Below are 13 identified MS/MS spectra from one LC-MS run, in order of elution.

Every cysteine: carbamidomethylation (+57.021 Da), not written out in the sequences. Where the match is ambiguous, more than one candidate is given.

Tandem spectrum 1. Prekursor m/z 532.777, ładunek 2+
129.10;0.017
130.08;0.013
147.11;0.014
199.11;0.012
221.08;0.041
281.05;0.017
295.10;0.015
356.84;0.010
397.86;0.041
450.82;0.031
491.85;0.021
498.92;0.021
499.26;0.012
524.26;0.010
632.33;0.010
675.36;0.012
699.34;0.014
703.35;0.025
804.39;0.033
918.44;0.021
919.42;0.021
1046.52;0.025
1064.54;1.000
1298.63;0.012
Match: RPSAYGATNK - probable
Matched peaks: 147.11 y1; 524.26 prec-17^2; 632.33 b6; 675.36 a7; 703.35 b7; 804.39 b8; 918.44 b9; 1064.54 prec

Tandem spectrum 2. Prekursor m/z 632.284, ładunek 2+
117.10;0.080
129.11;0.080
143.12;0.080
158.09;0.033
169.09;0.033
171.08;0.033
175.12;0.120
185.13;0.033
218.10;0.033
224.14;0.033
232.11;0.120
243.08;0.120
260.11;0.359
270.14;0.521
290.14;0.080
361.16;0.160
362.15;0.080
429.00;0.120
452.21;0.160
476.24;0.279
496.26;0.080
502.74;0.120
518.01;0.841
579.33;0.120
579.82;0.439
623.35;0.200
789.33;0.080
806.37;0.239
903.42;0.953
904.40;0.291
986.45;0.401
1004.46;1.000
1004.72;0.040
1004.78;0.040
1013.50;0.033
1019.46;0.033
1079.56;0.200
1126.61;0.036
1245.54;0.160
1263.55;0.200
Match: VCTPESNSVDR - probable
Matched peaks: 158.09 y1-17; 232.11 a2; 260.11 b2; 361.16 b3; 452.21 y8^2; 476.24 y4; 502.74 y9^2; 789.33 y7-17; 806.37 y7; 903.42 y8; 986.45 y9-18; 1004.46 y9

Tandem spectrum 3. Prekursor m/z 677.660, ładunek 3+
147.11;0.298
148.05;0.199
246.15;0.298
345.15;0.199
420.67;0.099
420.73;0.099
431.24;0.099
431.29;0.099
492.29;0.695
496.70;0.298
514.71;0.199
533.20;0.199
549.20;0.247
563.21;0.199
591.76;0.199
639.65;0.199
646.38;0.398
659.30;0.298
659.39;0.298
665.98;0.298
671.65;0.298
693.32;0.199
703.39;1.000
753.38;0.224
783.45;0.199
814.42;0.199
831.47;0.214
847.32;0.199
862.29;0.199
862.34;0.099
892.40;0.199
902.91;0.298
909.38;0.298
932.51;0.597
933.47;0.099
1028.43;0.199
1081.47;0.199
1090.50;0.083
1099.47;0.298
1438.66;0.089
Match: SNVHGESESTATQGPSTITK - probable
Matched peaks: 147.11 y1; 420.67 b8^2; 514.71 b10^2; 591.76 b12-18^2; 646.38 y6; 671.65 prec-18^3; 703.39 y7; 814.42 y8-17; 831.47 y8; 892.40 b18^2; 909.38 b9-18; 932.51 y9; 1028.43 b10; 1081.47 b11-18; 1099.47 b11

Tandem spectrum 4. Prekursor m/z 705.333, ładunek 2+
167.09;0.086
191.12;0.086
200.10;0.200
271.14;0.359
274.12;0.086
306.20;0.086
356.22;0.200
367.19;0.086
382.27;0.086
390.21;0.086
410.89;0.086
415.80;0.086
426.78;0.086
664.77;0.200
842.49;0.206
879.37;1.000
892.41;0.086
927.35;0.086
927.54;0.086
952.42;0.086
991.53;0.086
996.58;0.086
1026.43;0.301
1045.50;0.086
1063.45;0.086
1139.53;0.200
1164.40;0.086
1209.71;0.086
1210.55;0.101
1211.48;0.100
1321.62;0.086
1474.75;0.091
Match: AQALFSTCGNNAR - probable
Matched peaks: 200.10 b2; 271.14 b3; 367.19 b4-17; 879.37 y8; 1026.43 y9; 1139.53 y10; 1210.55 y11; 1321.62 y12-17

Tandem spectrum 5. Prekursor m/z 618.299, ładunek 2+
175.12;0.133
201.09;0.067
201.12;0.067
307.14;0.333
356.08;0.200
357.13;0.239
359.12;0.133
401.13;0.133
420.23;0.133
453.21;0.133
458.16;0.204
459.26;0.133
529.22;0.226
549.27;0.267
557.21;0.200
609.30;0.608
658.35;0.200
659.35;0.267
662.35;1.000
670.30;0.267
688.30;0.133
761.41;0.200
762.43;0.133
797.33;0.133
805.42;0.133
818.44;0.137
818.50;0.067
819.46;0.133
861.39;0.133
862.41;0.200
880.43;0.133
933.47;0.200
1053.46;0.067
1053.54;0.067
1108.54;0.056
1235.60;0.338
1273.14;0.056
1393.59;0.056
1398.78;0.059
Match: QSSDGVIELCK - secure
Matched peaks: 307.14 y2; 401.13 b4-17; 420.23 y3; 458.16 b5-17; 549.27 y4; 557.21 b6-17; 609.30 prec-18^2; 662.35 y5; 670.30 b7-17; 761.41 y6; 818.44 y7; 933.47 y8

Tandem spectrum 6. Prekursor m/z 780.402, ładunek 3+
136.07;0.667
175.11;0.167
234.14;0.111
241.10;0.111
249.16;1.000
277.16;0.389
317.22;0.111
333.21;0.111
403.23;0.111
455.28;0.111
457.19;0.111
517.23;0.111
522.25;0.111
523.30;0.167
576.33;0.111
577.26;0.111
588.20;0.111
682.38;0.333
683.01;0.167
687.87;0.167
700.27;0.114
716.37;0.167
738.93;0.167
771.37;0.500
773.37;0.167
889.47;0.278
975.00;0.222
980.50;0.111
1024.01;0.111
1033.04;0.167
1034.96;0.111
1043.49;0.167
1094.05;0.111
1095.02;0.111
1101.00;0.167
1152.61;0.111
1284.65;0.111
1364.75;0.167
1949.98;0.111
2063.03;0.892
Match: YLNDNNEIVLYVHHNNLVR - probable
Matched peaks: 136.07 imm. Y; 249.16 a2; 277.16 b2; 682.38 y11^2; 738.93 y12^2; 889.47 y7; 975.00 y16^2; 2063.03 y17

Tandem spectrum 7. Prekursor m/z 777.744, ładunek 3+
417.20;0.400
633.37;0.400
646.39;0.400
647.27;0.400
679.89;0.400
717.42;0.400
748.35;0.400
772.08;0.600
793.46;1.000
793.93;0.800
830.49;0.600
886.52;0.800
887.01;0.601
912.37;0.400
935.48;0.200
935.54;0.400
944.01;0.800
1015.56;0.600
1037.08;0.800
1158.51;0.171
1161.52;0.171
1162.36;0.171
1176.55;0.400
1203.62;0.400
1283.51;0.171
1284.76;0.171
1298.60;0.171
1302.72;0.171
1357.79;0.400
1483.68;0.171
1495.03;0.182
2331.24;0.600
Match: [Acetyl]-SESVDSVDITKLNALAAGTNRK - probable
Matched peaks: 772.08 prec-17^3; 793.46 y15^2; 830.49 y8; 886.52 y17^2; 944.01 y18^2; 1015.56 y10; 1037.08 y20^2; 1357.79 y13; 2331.24 prec

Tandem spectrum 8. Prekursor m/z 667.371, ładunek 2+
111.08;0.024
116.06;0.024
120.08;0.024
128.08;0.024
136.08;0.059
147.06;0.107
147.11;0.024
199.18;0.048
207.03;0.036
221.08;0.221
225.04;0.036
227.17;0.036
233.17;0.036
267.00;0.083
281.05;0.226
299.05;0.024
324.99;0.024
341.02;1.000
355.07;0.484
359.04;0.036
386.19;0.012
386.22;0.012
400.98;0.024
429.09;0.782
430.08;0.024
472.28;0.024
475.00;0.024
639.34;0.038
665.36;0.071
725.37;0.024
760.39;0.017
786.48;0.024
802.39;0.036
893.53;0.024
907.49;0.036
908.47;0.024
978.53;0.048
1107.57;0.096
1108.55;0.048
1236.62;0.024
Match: LIEALEGSVFAGK - probable
Matched peaks: 120.08 imm. F; 147.11 y1; 199.18 a2; 227.17 b2; 665.36 y7; 907.49 y9; 978.53 y10; 1107.57 y11

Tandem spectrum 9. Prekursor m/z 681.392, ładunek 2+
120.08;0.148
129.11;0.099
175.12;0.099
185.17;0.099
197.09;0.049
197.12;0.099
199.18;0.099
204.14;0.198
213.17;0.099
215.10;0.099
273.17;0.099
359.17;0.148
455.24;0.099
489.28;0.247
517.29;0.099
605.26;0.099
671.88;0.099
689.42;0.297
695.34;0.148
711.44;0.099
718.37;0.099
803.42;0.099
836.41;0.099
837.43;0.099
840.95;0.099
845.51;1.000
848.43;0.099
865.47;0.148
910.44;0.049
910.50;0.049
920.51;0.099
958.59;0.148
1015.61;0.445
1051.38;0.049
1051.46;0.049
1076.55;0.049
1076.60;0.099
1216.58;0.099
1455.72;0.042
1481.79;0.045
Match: AGAFGIGVSTALIGK - probable
Matched peaks: 204.14 y2; 689.42 y7; 845.51 y9; 958.59 y10; 1015.61 y11

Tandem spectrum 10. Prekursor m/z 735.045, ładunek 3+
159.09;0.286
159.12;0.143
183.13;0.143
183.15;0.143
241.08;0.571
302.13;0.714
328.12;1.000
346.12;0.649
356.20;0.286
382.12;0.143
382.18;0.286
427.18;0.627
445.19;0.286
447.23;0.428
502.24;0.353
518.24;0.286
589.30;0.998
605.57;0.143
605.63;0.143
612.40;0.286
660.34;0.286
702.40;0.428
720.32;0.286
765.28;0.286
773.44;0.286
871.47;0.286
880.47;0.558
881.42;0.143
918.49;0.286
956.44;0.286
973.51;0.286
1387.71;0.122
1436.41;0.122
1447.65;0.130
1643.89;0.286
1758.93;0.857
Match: [Acetyl]-SESVDSVDITKLNALAAGTNR - probable
Matched peaks: 241.08 b2-18; 302.13 internal-SVD; 328.12 b3-18; 346.12 b3; 427.18 b4-18; 445.19 b4; 447.23 y4; 589.30 y6; 702.40 y7; 773.44 y8; 871.47 y17-17^2; 956.44 b9-18; 1643.89 y16; 1758.93 y17

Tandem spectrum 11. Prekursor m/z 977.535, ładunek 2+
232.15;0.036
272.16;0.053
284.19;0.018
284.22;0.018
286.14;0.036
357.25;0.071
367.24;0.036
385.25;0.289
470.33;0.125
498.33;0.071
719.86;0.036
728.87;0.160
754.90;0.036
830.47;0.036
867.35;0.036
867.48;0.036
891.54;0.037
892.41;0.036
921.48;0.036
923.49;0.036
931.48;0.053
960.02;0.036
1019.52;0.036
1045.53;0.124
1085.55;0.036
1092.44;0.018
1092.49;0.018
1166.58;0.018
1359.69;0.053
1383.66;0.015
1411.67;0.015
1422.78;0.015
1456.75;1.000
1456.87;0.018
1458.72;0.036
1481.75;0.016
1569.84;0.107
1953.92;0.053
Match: LTGLLPSQVNTLEEQVGR - probable
Matched peaks: 272.16 b3; 367.24 b4-18; 385.25 b4; 470.33 a5; 498.33 b5; 719.86 y13-18^2; 728.87 y13^2; 891.54 b9-18; 931.48 y8; 1045.53 y9; 1359.69 y12; 1456.75 y13; 1569.84 y14

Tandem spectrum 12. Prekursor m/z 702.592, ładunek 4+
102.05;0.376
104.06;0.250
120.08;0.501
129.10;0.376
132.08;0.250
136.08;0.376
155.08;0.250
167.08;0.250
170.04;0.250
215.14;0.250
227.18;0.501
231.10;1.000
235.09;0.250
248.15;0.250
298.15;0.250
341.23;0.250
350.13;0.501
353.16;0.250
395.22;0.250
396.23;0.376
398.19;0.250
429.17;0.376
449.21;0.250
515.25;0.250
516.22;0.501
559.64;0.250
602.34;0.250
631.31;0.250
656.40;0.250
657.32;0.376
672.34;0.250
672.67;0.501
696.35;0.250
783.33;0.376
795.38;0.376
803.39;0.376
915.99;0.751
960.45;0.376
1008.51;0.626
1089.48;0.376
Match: NHTYLTTEEIVDKLESYNFDFTK - probable
Matched peaks: 120.08 imm. F; 136.08 imm. Y; 353.16 b3; 516.22 b4; 657.32 y5; 696.35 y11^2; 803.39 y13^2; 960.45 b8; 1089.48 b9

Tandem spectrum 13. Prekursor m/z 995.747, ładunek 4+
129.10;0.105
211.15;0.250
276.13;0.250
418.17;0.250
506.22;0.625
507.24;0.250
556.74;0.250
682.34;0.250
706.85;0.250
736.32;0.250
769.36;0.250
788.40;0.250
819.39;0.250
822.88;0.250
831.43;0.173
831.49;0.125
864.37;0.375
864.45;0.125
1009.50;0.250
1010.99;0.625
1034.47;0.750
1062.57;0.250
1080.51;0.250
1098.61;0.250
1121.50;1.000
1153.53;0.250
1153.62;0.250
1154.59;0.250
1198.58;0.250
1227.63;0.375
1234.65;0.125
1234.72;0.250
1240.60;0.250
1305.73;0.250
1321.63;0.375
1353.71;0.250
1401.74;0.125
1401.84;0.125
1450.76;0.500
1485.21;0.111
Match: MVLEHLNATAFQGYSLALPTLGTTESISGLETQDSER - probable
Matched peaks: 211.15 internal-LP; 506.22 y4; 706.85 b13^2; 788.40 b14^2; 822.88 b15-18^2; 864.37 y7; 1009.50 b9; 1010.99 y19^2; 1034.47 y9; 1121.50 y10; 1227.63 b11; 1321.63 y12

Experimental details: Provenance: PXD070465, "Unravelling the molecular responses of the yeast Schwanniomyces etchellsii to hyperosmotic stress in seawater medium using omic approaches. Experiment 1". Sample conditions: organism: Schwanniomyces etchellsii; strain: CECT 11406; material: yeast cells. Digestion of the proteins employed trypsin. The experiment used TripleTOF 6600+ as its mass spectrometer.